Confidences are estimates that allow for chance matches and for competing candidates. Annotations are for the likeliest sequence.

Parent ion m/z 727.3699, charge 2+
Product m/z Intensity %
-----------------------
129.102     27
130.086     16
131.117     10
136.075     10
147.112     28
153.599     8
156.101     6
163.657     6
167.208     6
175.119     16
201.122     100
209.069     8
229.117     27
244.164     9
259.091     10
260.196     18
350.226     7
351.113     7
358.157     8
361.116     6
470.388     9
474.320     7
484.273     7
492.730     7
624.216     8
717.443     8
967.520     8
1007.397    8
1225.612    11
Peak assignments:
129.102,y1-H2O
130.086,y1-NH3
136.075,immonium Y
147.112,y1
201.122,a2
229.117,b2
259.091,int. EE
260.196,y2
350.226,y6-H2O²⁺
358.157,b3
474.320,y4
484.273,y8²⁺
717.443,y6
967.520,y8
1225.612,y10
Best hit: DIEESYKDTILK
Confidence: 99%
Not ruled out: nothing close
Modifications: none; Elemental formula: C64H104N14O24; Precursor error: -6.6 ppm; Bonds covered: 7 of 11; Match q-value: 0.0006; From protein: Trigger factor (tig, A0A0K2G6S9); Protein positions: 291-302; Protein's organism: Nitrospira moscoviensis; Measured neutral mass: 1452.725 Da; Stretches of unproven order: D1-I2, S5-Y6, K7-D8, T9-I10

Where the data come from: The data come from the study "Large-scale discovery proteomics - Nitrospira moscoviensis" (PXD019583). Source species: Nitrospira moscoviensis. The sample: run type: fraction series; strain: M-1; genome: NZ_CP011801.1; material: cells; medium: NOB mineral salts medium with nitrite; setting: membrane bioreactor, steady state; extract: soluble protein fraction, high pH reversed-phase fractionated; fraction: high pH fraction 2. Cleaved with trypsin. The measurements were made on Q Exactive.